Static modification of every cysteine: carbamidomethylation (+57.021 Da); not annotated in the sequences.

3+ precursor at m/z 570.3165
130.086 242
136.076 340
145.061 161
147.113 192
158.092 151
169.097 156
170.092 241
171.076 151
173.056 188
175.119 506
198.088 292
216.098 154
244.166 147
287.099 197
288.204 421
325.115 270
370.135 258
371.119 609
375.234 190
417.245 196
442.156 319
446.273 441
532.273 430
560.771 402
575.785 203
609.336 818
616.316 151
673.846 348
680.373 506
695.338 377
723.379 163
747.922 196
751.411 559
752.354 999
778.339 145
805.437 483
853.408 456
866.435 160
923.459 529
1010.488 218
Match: VDQLRPGTSGHTLTVK
Confidence: weak
Next best: none
What each peak is:
  130.086 y1-17
  147.113 y1
  616.316 b12-18^2+
  723.379 b14-18^2+
  747.922 y14^2+
  805.437 y15^2+

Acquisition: Species: Cajanus cajan. The digestion used trypsin. Instrument = Q Exactive HF.